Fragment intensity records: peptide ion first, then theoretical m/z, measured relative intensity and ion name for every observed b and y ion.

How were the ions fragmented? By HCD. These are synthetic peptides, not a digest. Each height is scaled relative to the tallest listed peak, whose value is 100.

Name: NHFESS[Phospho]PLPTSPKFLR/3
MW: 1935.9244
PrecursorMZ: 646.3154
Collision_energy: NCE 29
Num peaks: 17
175.12 4 y1
252.11 37 b2
288.20 2 y2
330.71 6 y5^2
374.23 11 y6^2
399.18 11 b3
435.27 3 y3
473.28 100 y8^2
528.22 11 b4
578.35 11 y10^2
660.42 22 y5
705.36 3 y12^2
747.45 18 y6
843.42 18 y14^2
848.50 16 y7
945.55 98 y8
992.39 13 b8

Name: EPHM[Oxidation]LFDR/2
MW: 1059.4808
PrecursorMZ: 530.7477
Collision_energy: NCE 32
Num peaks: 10
175.12 42 y1
227.10 2 b2
290.15 10 y2
364.16 4 b3
417.70 100 y6^2
437.21 23 y3
466.23 23 y7^2
550.30 48 y4
697.33 29 y5
834.39 13 y6

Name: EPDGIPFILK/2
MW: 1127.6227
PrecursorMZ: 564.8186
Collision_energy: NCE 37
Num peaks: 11
147.11 20 y1
260.20 31 y2
309.20 3 y5^2
373.28 23 y3
500.30 3 y9^2
512.24 1 b5
520.35 10 y4
617.40 100 y5
730.49 3 y6
787.51 6 y7
902.53 10 y8